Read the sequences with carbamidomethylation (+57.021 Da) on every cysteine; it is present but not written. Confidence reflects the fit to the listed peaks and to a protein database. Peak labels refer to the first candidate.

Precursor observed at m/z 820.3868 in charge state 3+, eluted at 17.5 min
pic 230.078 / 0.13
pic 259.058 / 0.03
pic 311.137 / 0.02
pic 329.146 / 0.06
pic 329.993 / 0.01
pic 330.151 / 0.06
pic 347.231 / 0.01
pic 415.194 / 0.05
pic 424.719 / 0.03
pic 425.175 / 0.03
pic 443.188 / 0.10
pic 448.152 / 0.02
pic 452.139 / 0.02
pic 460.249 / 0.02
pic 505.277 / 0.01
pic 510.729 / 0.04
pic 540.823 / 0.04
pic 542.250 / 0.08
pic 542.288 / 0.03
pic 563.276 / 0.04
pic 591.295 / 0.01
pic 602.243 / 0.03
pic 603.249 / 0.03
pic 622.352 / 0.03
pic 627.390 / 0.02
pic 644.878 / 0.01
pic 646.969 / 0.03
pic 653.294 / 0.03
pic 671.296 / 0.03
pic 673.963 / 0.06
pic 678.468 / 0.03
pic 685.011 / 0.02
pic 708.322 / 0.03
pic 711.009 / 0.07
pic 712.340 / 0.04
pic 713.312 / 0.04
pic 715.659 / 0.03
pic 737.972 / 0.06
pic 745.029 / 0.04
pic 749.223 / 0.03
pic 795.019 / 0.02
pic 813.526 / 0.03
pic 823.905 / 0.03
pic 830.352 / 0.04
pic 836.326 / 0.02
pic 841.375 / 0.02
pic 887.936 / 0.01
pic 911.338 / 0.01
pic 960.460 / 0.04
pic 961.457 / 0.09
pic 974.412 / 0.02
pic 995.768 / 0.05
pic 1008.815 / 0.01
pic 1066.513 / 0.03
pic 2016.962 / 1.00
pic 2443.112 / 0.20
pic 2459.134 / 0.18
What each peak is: y(3) +SLK 347.231; y(5) +DE 591.295; y(12)++ 708.322; y(17)++ 960.460; y(18) +P 2016.962; y(19)+++ +N 711.009; b(2) +DN 230.078; b(3) +V 329.146; b(4) +N 443.188; y(11)-NH3++ 671.296; b(3)-H2O 311.137; b(4)-H2O 425.175; a(4) 415.194; precursor 2459.134; internal-PPPNV 505.277
Top candidate: DNVNPPPNVPGIWTHDDDESLK
Probability: 90%
Runners-up: none
Modified residues: none
Elemental formula: C107H159N29O38
Error: -0.6 ppm
Backbone bonds with an ion: 7 of 21
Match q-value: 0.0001
Protein: DNA-binding protein RAP1 (RAP1, P11938)
Position in protein: 775-796
Taxon: Saccharomyces cerevisiae
Precursor neutral mass: 2458.139 Da

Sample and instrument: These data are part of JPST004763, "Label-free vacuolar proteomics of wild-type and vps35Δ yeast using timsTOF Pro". Sample organism: Saccharomyces cerevisiae. The sample: strain: BY4741; material: isolated vacuoles; genotype: vps35 deletion; time: stationary phase. The protease used was trypsin. Data acquired on timsTOF Pro.